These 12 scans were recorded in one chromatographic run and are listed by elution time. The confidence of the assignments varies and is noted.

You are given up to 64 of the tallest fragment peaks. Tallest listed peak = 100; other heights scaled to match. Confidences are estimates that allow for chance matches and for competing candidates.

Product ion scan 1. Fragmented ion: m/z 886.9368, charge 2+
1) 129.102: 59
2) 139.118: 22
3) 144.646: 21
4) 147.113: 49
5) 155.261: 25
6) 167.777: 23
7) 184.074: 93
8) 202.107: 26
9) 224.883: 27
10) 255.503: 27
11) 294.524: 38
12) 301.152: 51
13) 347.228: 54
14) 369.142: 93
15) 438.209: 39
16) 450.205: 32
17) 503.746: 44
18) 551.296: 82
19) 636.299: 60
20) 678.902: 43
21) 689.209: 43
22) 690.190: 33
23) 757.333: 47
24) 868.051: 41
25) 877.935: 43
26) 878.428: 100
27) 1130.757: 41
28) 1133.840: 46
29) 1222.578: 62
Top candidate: KGDIHSQQ[+0.9840]EIC[+57.0215]ESLK
Reliability: tentative, 40%
Alternatives: KGDIHSQQEIC[+57.0215]ESLK selected as M+1 (doubtful, 25%); KGDIHSQ[+0.9840]QEIC[+57.0215]ESLK (doubtful, 20%)
The 1 Da shift has two readings: isotope or deamidation.
Assignments, taking the likeliest candidate:
- y1-H2O, 129.102
- y1, 147.113
- b3, 301.152
- y3, 347.228
- b5, 551.296
- y5, 636.299
- b13(2+), 757.333
- precursor-H2O(2+), 877.935
- y7, 878.428
- y10, 1222.578

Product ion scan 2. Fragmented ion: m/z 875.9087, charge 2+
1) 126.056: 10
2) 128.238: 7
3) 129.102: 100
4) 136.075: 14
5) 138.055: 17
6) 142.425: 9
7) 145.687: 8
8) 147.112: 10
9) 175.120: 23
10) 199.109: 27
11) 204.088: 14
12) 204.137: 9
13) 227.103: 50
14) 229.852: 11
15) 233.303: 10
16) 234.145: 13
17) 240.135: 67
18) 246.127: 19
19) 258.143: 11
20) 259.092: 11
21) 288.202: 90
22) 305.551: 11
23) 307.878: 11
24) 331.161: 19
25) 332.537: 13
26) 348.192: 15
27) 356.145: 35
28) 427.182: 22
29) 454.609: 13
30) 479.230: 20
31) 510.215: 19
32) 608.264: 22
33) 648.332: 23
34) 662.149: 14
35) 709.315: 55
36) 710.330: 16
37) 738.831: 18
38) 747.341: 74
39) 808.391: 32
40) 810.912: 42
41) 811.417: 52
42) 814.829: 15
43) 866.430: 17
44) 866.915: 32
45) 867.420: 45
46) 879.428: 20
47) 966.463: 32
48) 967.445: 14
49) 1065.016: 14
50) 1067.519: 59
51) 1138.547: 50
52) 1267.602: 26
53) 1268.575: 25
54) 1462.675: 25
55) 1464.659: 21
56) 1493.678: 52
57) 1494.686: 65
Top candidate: EKPEEATSAVTEMNSK
Reliability: confident, 99%
Assignments:
- y1-H2O, 129.102
- y1, 147.112
- internal PE-CO, 199.109
- internal PE, 227.103
- y2, 234.145
- b2-H2O, 240.135
- b2, 258.143
- internal EE, 259.092
- y3-NH3, 331.161
- y3, 348.192
- internal PEE, 356.145
- internal PEEA, 427.182
- y4, 479.230
- y5, 608.264
- y6, 709.315
- y14-NH3(2+), 738.831
- y14(2+), 747.341
- y7, 808.391
- precursor-H2O(2+), 866.915
- precursor-H2O(2+) isotope, 867.420
- y8, 879.428
- y9, 966.463
- y10, 1067.519
- y11, 1138.547
- y12, 1267.602
- y14, 1493.678
- y14 isotope, 1494.686

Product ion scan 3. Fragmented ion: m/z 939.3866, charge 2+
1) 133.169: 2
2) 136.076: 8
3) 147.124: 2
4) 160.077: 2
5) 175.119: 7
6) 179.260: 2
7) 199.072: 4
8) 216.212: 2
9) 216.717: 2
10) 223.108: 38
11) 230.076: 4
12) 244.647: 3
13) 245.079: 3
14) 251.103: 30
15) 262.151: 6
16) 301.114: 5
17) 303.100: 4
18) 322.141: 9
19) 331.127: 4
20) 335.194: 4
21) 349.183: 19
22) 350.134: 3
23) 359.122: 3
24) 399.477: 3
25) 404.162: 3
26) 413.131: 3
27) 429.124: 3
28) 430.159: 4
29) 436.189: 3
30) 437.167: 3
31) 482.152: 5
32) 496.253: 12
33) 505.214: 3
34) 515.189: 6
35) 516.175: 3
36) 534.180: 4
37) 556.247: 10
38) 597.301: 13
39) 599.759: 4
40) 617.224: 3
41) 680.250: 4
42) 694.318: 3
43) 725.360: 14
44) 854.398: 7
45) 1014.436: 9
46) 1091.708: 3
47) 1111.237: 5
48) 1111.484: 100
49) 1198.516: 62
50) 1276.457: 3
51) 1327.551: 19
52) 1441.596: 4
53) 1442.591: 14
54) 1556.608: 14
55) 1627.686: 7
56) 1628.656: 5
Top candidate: SYAN[+0.9840]NESPC[+57.0215]EQTFSSR
Reliability: tentative, 55%
Alternatives: SYANN[+0.9840]ESPC[+57.0215]EQTFSSR (tentative, 40%)
Positional isomers that this scan does not fully resolve.
Assignments, taking the likeliest candidate:
- Imm-Y, 136.076
- y1, 175.119
- a2, 223.108
- internal N[+0.9840]N, 230.076
- b2, 251.103
- y2, 262.151
- internal AN[+0.9840]N, 301.114
- b3, 322.141
- internal NES, 331.127
- y3, 349.183
- internal YAN[+0.9840], 350.134
- internal N[+0.9840]NE, 359.122
- internal AN[+0.9840]NE, 430.159
- b4, 437.167
- y4, 496.253
- internal PC[+57.0215]EQ, 515.189
- b5-NH3, 534.180
- y9(2+), 556.247
- y5, 597.301
- y10(2+), 599.759
- b6, 680.250
- y6, 725.360
- y7, 854.398
- y8, 1014.436
- y9, 1111.484
- y10, 1198.516
- y11, 1327.551
- y12, 1441.596

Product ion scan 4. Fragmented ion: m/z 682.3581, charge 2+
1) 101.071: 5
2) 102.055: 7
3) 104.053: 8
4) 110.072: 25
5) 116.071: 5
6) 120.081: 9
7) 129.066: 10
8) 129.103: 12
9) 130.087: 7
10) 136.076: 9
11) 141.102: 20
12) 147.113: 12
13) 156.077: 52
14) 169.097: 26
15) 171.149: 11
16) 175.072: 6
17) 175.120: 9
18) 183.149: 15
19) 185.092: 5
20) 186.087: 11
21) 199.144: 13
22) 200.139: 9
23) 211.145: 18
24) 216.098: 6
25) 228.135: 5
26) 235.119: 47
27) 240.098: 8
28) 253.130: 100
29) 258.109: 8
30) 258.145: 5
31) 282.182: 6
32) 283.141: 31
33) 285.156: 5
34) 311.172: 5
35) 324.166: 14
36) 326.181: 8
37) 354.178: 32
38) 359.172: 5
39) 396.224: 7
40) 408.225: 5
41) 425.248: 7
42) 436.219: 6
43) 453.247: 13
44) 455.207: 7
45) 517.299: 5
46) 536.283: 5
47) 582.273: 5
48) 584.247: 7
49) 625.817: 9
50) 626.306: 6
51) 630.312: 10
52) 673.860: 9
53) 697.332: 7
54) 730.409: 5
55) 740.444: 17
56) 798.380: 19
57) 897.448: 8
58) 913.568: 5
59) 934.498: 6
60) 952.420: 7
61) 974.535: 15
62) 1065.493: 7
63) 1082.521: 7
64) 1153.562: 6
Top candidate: IPANAVTIEMAPH
Reliability: confident, 99%
Assignments:
- Imm-E, 102.055
- Imm-M, 104.053
- Imm-H, 110.072
- internal PA-CO, 141.102
- y1, 156.077
- internal PA, 169.097
- a2, 183.149
- internal AN, 186.087
- b2, 211.145
- y2-H2O, 235.119
- y2, 253.130
- b3, 282.182
- internal PAN, 283.141
- internal NAV, 285.156
- y3, 324.166
- internal PANA, 354.178
- b4, 396.224
- internal PANAV, 453.247
- y4, 455.207
- y5, 584.247
- y12(2+), 625.817
- y6, 697.332
- y7, 798.380
- y8, 897.448
- y10-NH3, 1065.493
- y10, 1082.521
- y11, 1153.562

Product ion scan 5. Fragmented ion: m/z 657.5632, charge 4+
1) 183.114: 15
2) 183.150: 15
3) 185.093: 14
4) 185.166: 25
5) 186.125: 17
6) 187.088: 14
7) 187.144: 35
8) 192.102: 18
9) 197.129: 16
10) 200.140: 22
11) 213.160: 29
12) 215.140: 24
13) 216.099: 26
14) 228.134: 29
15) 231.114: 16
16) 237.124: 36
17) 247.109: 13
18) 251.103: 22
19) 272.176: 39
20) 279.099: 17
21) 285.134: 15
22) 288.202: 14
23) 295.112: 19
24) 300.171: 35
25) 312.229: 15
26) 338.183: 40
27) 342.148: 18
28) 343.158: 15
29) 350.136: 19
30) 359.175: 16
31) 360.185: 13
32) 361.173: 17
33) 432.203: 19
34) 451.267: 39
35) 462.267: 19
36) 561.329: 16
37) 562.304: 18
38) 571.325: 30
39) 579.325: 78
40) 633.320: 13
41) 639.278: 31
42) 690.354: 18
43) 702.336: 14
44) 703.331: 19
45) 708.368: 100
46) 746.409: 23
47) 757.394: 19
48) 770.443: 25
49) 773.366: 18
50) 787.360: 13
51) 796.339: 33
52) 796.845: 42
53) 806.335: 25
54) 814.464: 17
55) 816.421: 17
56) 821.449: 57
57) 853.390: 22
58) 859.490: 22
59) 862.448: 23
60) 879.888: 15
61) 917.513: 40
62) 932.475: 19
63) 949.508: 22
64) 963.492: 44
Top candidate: FHHEHVVVMN[+0.9840]SQFSGMWGPEIR selected as M+2
Reliability: doubtful, 25%
Alternatives: FHHEHVVVMNSQ[+0.9840]FSGMWGPEIR selected as M+2 (doubtful, 10%); FHHEHVVVMNSQFSGMWGPEIR selected as M+3 (doubtful, 10%)
The 1 Da shift has two readings: isotope or deamidation.
Assignments, taking the likeliest candidate:
- b2, 285.134
- y2, 288.202
- y5, 571.325
- y6, 757.394
- b6, 787.360

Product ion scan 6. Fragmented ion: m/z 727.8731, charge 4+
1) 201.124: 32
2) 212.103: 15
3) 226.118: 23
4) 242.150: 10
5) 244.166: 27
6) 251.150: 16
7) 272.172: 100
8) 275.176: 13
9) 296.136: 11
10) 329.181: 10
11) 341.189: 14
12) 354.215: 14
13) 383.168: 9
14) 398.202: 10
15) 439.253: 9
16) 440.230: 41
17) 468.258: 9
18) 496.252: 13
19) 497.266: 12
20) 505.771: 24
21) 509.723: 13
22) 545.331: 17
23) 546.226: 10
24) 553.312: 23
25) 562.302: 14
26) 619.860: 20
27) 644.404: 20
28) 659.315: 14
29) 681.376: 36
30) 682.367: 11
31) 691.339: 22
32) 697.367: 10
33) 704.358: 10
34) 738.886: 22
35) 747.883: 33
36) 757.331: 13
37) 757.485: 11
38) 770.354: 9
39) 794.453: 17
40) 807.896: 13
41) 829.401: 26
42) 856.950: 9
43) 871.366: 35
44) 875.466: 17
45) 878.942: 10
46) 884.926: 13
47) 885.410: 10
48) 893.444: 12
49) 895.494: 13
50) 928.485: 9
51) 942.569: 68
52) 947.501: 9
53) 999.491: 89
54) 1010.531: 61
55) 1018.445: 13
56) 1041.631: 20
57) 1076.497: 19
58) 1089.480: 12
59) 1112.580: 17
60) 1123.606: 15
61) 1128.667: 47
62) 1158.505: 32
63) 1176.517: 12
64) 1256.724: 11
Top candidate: [+26.0157]-YIHLQLTDIQYSASHIPQSEQWPK
Reliability: leaning, 80%
Assignments:
- y2, 244.166
- a2, 275.176
- internal ASH, 296.136
- b5(2+), 341.189
- internal SASH, 383.168
- b7-H2O(2+), 439.253
- b3, 440.230
- b8(2+), 505.771
- b4, 553.312
- b9(2+), 562.302
- b5, 681.376
- y12(2+), 704.358
- y13(2+), 747.883
- b6, 794.453
- y14(2+), 829.401
- y15-NH3(2+), 884.926
- y7-NH3, 885.410
- y15(2+), 893.444
- b7, 895.494
- y8, 999.491
- b8, 1010.531
- y9, 1112.580
- b9, 1123.606

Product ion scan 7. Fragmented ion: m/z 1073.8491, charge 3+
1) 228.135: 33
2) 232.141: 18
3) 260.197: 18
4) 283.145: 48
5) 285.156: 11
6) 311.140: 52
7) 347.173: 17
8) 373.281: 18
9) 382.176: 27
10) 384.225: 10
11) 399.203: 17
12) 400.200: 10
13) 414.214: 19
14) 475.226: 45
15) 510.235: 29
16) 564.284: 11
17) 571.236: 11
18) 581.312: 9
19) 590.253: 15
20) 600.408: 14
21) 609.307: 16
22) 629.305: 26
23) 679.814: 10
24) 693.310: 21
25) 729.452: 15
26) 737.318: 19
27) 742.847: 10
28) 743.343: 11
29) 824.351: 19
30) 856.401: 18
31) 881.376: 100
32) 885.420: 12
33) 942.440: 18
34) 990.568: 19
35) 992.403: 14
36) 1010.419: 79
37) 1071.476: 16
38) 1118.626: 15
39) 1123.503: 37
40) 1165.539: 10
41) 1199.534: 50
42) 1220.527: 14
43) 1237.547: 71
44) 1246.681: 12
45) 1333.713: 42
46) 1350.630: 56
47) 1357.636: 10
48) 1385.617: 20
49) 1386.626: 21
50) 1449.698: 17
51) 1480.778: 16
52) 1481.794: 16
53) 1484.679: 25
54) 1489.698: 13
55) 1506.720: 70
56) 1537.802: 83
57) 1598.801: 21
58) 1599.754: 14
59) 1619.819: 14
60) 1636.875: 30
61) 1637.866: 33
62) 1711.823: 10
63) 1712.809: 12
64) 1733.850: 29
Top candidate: YIHGGTPTDEQWVNIGVLNLEGSFDNEGR selected as M+2
Reliability: confident, 99%
Assignments:
- internal NI, 228.135
- y2, 232.141
- internal NIG, 285.156
- internal VNIG, 384.225
- internal WVN, 400.200
- b3, 414.214
- y4, 475.226
- internal PTDEQ, 571.236
- y5, 590.253
- b6, 629.305
- b12(2+), 693.310
- y6, 737.318
- b13(2+), 742.847
- b13(2+) isotope, 743.343
- y7, 824.351
- b15(2+), 856.401
- y8, 881.376
- b9, 942.440
- y9-H2O, 992.403
- y9, 1010.419
- b10, 1071.476
- y10, 1123.503
- b11, 1199.534
- y11-NH3, 1220.527
- y11, 1237.547
- y12, 1350.630
- b12, 1385.617
- b12 isotope, 1386.626
- y13, 1449.698
- b13, 1484.679
- y14-NH3, 1489.698
- y14, 1506.720
- b15, 1711.823
- y16, 1733.850

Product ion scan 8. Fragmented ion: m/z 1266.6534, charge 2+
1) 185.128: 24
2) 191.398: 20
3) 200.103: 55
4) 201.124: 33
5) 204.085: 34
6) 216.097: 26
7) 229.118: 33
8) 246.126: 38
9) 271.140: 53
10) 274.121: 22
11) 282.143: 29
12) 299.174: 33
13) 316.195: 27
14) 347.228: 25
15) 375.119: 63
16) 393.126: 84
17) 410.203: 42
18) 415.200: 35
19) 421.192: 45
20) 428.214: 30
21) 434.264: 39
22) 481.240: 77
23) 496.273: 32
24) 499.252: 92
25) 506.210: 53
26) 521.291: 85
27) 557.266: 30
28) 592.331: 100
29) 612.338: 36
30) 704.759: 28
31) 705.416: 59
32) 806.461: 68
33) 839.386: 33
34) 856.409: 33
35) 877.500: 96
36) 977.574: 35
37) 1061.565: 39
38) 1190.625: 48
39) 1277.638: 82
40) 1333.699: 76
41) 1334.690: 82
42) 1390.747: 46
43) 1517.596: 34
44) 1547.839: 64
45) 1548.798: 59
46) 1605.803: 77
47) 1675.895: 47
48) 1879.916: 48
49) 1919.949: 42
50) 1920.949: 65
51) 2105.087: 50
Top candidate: EVAQAIDEQTLNNEVATIASSLSK selected as M+1
Reliability: confident, 98%
Assignments:
- internal AI, 185.128
- internal AQ, 200.103
- a2, 201.124
- b2, 229.118
- internal AQA, 271.140
- b3-H2O, 282.143
- internal VAQ, 299.174
- y3, 347.228
- b4-H2O, 410.203
- b4, 428.214
- y4, 434.264
- b5-H2O, 481.240
- b5, 499.252
- y5, 521.291
- y6, 592.331
- b6, 612.338
- y7, 705.416
- y8, 806.461
- b8-NH3, 839.386
- b8, 856.409
- y9, 877.500
- y13, 1333.699
- y15, 1547.839
- y16, 1675.895
- y18, 1919.949
- y18 isotope, 1920.949

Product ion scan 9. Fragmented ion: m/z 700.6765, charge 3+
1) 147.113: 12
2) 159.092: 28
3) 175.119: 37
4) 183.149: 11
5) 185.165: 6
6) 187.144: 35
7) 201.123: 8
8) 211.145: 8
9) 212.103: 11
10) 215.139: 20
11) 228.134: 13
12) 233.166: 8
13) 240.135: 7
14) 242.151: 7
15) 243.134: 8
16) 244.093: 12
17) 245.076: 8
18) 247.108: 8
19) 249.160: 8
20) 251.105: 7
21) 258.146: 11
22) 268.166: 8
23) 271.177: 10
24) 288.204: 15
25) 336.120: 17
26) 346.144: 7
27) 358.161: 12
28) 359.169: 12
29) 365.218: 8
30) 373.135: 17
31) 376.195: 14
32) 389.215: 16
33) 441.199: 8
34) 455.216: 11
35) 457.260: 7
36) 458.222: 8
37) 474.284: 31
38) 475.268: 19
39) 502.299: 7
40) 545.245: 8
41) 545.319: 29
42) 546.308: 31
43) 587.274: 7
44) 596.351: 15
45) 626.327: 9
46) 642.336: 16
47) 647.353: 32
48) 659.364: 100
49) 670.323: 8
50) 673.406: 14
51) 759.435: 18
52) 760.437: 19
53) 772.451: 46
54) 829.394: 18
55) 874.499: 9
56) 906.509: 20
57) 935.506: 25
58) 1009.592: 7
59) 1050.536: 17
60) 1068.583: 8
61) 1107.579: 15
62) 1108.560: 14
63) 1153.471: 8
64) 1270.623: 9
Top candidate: TLQDELEYGDYLNAWLR selected as M+1
Reliability: confident, 99%
Assignments:
- Imm-W, 159.092
- y1, 175.119
- a2, 187.144
- b2, 215.139
- internal LN, 228.134
- internal LQ, 242.151
- internal EL, 243.134
- internal QD, 244.093
- internal DE, 245.076
- y2-NH3, 271.177
- y2, 288.204
- internal YGD, 336.120
- internal DEL, 358.161
- internal QDE, 373.135
- b4-NH3, 441.199
- y3-NH3, 457.260
- b4, 458.222
- y3, 474.284
- y4, 545.319
- b5, 587.274
- y5-NH3, 642.336
- y5, 659.364
- y6, 772.451
- b7, 829.394
- y7, 935.506
- y8, 1050.536
- y10, 1270.623

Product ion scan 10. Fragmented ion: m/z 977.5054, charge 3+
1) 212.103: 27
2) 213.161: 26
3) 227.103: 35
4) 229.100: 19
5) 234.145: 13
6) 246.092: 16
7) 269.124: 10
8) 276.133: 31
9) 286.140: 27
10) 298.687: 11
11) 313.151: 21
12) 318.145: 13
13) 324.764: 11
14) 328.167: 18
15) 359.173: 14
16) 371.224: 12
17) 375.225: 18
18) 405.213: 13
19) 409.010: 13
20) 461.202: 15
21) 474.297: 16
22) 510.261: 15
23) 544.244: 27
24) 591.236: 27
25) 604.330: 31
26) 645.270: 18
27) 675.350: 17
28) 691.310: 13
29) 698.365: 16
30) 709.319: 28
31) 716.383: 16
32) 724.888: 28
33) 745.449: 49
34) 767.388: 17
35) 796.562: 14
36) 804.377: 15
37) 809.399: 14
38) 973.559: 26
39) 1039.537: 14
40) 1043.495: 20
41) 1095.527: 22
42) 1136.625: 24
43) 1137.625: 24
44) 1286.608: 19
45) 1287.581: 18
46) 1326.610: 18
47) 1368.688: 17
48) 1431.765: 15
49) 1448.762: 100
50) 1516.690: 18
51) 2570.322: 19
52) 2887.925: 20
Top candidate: GDIFQLPEFSTFVPNTYDIGTIVLDK selected as M+1
Reliability: fairly confident, 90%
Assignments:
- b3, 286.140
- internal PNT, 313.151
- y3, 375.225
- internal PEFS, 461.202
- y4, 474.297
- b5-NH3, 544.244
- internal PEFSTF, 709.319
- y13(2+), 724.888
- y7, 745.449
- y9, 973.559
- y10, 1136.625
- y10 isotope, 1137.625
- y13, 1448.762

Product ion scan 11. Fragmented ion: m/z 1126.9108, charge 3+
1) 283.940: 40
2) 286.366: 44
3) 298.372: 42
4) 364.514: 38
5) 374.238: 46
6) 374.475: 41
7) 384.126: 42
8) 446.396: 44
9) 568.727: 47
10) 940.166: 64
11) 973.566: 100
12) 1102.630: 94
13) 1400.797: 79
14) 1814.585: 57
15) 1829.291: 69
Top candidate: VINNLDGTTTVNMNGGFDIANLEGTLQSLLNK selected as M+2
Reliability: tentative, 45%
Alternatives: VINNLDGTTTVNMN[+0.9840]GGFDIANLEGTLQSLLNK selected as M+1 (doubtful, 10%)
The 1 Da shift has two readings: isotope or deamidation.
Assignments, taking the likeliest candidate:
- y3, 374.238
- y9, 973.566
- y10, 1102.630
- y13, 1400.797

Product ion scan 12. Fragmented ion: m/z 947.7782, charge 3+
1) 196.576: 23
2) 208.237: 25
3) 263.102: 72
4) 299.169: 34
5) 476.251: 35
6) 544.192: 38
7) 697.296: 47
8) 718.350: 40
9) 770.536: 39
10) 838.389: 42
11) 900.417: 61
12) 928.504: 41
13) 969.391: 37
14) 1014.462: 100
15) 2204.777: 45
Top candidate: FDTPGGLDDIFDAFTTLNSVNDFYR selected as M+1
Reliability: tentative, 60%
Assignments:
- b2, 263.102
- y5-NH3, 697.296
- y7, 900.417
- y8, 1014.462

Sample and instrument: Digestion of the proteins employed trypsin. For these spectra the fragmentation method was HCD.